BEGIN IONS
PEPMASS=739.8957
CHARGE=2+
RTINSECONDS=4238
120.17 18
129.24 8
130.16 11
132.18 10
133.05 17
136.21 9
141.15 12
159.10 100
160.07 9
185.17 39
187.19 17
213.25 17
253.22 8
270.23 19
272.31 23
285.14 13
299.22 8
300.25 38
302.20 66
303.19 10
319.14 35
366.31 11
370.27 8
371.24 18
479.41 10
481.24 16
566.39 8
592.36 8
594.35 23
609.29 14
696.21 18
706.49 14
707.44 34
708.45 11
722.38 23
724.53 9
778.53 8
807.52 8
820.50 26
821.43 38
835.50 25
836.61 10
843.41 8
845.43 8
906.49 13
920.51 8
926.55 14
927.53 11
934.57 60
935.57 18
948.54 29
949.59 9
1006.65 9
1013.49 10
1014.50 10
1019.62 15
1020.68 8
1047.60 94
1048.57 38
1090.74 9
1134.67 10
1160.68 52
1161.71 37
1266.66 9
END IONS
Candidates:
- IVGAPMHDLLLWN (99%)
Modifications: none
Chemical formula: C69H107N17O17S
Monoisotopic mass: 1477.7752 Da
Explained intensity: 53%
Cleavages seen: 8 of 12
From protein: C-1-tetrahydrofolate synthase, cytoplasmic (MTHFD1, P11586)
Species: Homo sapiens
Peptide ends: one end was not made by the enzyme
Order not fixed by the main ion series: I1-V2, A4-H7
Interpreted peaks: y1+ at 133.05, y2+ at 319.14, y11+ at 1266.66, b2+ at 213.25, b3+ at 270.23, b7+ at 706.49, b8+ at 821.43, b9+ at 934.57, b10+ at 1047.60, b11+ at 1160.68, y2-NH3+ at 302.20, b3-NH3+ at 253.22, a2+ at 185.17, a9+ at 906.49, a10+ at 1019.62, imm W at 159.10, b9+ iso1 at 935.57, b10+ iso1 at 1048.57, b11+ iso1 at 1161.71

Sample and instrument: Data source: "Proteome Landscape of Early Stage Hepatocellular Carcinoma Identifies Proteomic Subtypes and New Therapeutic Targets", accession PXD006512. Biological source: Homo sapiens. Protease for the digest: trypsin. Spectra from Orbitrap Fusion, fragmentation method HCD. Fragments were measured at unit resolution, so match them within 0.5 m/z.